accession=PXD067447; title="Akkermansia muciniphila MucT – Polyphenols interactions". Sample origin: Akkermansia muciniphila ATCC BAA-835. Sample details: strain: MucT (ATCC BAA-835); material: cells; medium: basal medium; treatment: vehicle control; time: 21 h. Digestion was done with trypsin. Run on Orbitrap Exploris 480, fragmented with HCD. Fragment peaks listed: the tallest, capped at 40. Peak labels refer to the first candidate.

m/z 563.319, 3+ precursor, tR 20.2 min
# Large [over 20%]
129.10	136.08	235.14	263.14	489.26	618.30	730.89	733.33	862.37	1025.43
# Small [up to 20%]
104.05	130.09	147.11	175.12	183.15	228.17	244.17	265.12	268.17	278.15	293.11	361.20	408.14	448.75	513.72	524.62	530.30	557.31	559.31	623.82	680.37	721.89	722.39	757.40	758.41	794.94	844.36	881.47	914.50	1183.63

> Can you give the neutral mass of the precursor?
1686.935 Da, from (m/z − 1.00728) × 3.

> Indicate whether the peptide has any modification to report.
Negative.

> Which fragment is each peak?
* 147.11 = y(1) +K
* 278.15 = y(2) +M
* 559.31 = y(10)^2+
* 623.82 = y(11)^2+ +E
* 680.37 = y(12)^2+ +L
* 730.89 = y(13)^2+ +T
* 794.94 = y(14)^2+ +K
* 530.30 = y(14)^3+
* 228.17 = b(2) +VK
* 557.31 = b(10)^2+
* 129.10 = y(1)-H2O
* 130.09 = y(1)-NH3
* 758.41 = y(7)-NH3
* 721.89 = y(13)-H2O^2+
* 448.75 = b(8)-NH3^2+
* 104.05 = immonium M
* 722.39 = y(13)-H2O^2+ isotope

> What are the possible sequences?
- VKTLEGREISPSLMK, probability 0.99
Probably co-isolated: VYEDEGAWR (2+, m/z 562.76): y(1) 175.12, b(2) 263.14, y(2) 361.20, y(4) 489.26, y(5) 618.30, y(6) 733.33, y(7) 862.37, y(8) 1025.43